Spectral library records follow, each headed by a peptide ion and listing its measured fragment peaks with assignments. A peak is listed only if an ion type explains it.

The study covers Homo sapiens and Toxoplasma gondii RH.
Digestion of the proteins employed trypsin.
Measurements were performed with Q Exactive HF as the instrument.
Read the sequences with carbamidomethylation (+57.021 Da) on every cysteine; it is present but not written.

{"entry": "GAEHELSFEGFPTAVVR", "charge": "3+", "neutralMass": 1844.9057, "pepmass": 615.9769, "x": [110.072,120.081,143.118,171.113,173.129,175.119,201.124,321.701,330.168,395.171,444.292,524.210,545.341,624.390,637.296,642.393,706.317,724.336,871.397,1057.469], "RelativeIntensity": [33,144,19,24,22,105,35,65,27,44,70,102,205,68,155,1000,114,126,105,361], "ion": ["imm(H)","imm(F)","internal-AV-CO","internal-AV","internal-LS-CO","y1","internal-LS","y6++","internal-ELS","b4","y4","b5","y5","y6-H2O","b6","y6","b7-H2O","b7","b8","b10"]}
Match confidence: very strong, 99%

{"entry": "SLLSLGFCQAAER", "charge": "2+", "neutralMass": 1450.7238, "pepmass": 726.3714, "x": [120.081,173.129,175.120,201.124,314.208,383.230,401.239,446.236,526.252,574.289,734.326,881.395,938.417,1051.503,1138.533,1251.614], "RelativeIntensity": [11,35,19,42,17,46,16,23,14,29,147,155,1000,361,632,195], "ion": ["imm(F)","a2","y1","b2","b3","b4-H2O","b4","y4","y9++","y5","y6","y7","y8","y9","y10","y11"]}
Match confidence: very strong, 99%

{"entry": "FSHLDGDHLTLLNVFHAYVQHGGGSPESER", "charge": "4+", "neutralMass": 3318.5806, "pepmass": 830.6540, "x": [372.167,455.196,506.728,553.257,562.260,609.799,617.292,732.363,737.343,772.337,805.869,818.367,875.387,879.398,909.390,928.944,959.479,977.457,983.480,985.964,1012.448,1022.482,1032.522,1042.501,1090.563,1123.497,1140.513,1149.568,1154.571,1236.620,1239.568,1402.647,1473.668], "RelativeIntensity": [93,115,140,228,199,100,136,217,176,184,431,250,1000,393,361,100,221,147,117,395,565,321,136,405,115,111,450,565,167,103,138,466,227], "ion": ["b3","b8++","y10++","b10-H2O++","b10++","b11-H2O++","y5","b13++","y14++","b7","y15++","y8","y9","y16++","b8","y17++","b17++","y18-NH3++","y27+++","y18++","y10","b9","b18-NH3++","y19++","b19++","b10","y11","y21++","b20++","b11","y12","y13","y14"]}
Match confidence: very strong, 99%

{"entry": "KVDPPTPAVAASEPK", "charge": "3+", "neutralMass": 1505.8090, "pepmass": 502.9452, "x": [129.103,147.113,244.166,343.200,440.253,460.239,464.256,531.279,602.317,620.342,638.354,701.386,772.415,806.443,869.477], "RelativeIntensity": [219,96,399,180,269,231,151,477,1000,513,888,643,752,885,423], "ion": ["y1-H2O","y1","y2","b3","b4","y4","internal-PPTPA","y5","y6","b6-H2O","b6","y7","y8","b8","y9"]}
Match confidence: very strong, 99%

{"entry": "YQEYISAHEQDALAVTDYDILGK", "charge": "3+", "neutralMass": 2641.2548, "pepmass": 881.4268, "x": [136.076,292.130,317.220,399.224,421.172,430.305,495.170,708.387,823.421,894.431,924.460,1023.522,1094.560,1435.614], "RelativeIntensity": [175,193,108,99,99,87,110,193,243,268,1000,551,765,482], "ion": ["imm(Y)","b2","y3","internal-DILG","b3","y4","internal-TDYD","y6","y7","y16++","y8","y9","y10","b12"]}
Match confidence: very strong, 99%

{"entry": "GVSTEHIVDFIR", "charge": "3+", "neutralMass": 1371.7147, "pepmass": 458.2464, "x": [110.072,120.081,129.103,158.093,175.119,185.166,213.161,223.157,249.099,251.151,267.109,288.203,380.196,435.274,450.261,455.189,550.304,608.823,649.370,762.453,899.513], "RelativeIntensity": [75,420,220,110,251,47,68,40,36,43,56,61,33,234,153,108,245,158,1000,929,438], "ion": ["imm(H)","imm(F)","a2","y1-NH3","y1","internal-IV-CO","internal-IV","internal-HI-CO","internal-EH-H2O","internal-HI","internal-EH","y2","internal-EHI","y3","y7++","internal-STEH","y4","y10++","y5","y6","y7"]}
Match confidence: very strong, 99%